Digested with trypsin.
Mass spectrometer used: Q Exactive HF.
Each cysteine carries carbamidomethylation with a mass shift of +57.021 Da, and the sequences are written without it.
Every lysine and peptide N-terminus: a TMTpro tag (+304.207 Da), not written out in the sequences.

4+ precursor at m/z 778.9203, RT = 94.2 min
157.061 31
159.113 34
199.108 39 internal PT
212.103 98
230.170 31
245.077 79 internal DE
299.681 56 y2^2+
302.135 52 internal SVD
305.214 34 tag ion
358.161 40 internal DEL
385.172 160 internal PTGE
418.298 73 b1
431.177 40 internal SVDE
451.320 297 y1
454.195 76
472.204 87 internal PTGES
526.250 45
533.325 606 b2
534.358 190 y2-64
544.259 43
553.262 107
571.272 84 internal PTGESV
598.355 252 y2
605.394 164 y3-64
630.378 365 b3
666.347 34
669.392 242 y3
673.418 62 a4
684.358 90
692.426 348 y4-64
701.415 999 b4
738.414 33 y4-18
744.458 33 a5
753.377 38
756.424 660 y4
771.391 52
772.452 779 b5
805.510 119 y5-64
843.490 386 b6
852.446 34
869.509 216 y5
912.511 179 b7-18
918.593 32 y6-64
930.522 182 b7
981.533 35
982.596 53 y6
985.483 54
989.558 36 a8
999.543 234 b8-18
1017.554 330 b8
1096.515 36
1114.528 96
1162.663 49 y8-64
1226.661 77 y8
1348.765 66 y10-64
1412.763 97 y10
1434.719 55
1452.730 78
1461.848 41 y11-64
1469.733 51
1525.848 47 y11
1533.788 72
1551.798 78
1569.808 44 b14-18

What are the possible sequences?
LDPAAASSPTGESVISVDELISAM[+15.9949]K
Estimated probability: 99%

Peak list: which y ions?
y1, y2, y3, y4, y5, y6, y8, y10 and y11.

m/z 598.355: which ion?
m/z 598.355 is due to y2, that is, the last 2 residues (MK), charge 1+.

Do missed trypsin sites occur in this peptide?
No missed sites.

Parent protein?
Mitochondrial proton/calcium exchanger protein (Letm1, Q5XIN6), residues 634 to 658.